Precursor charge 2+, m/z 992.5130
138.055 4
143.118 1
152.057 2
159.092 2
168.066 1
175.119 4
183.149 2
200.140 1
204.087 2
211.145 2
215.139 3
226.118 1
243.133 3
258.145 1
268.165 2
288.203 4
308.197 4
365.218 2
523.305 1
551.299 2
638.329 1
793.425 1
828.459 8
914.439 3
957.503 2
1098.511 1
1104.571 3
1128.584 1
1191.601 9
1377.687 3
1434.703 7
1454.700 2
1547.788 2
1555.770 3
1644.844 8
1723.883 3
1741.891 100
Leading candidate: IEPPLGWSFEPTNVELR (99%)
Molecular formula: C92H138N22O27
Calculated mass: 1983.0102 Da
Precursor error: +0.6 ppm
Matched intensity: 88%
Bonds covered: 11 of 16
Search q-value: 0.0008
From protein: BOS complex subunit NOMO1 (Nomo1, Q6GQT9)
Position in protein: 84-100
Annotated peaks:
* 1741.891 = y15
* 1191.601 = y10
* 1644.844 = y14
* 828.459 = y7
* 1434.703 = y12
* 175.119 = y1
* 308.197 = int. PPL
* 288.203 = y2
* 1377.687 = y11
* 1723.883 = y15-H2O
* 1104.571 = y9
* 215.139 = a2
* 243.133 = b2
* 183.149 = int. PL-CO
* 159.092 = W immonium
* 1547.788 = y13
* 957.503 = y8
* 365.218 = int. PPLG
* 551.299 = int. PPLGW
* 211.145 = int. PL
* 268.165 = int. PLG
* 793.425 = b7
* 638.329 = int. PPLGWS

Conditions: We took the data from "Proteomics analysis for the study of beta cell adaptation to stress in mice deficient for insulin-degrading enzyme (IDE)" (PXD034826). Organism of origin: Mus musculus. Recorded for this sample: strain: NOD; material: pancreatic islets. Protease: trypsin. Data acquired on timsTOF. Where isotope peaks gave a fragment's charge, it was converted to its singly charged m/z.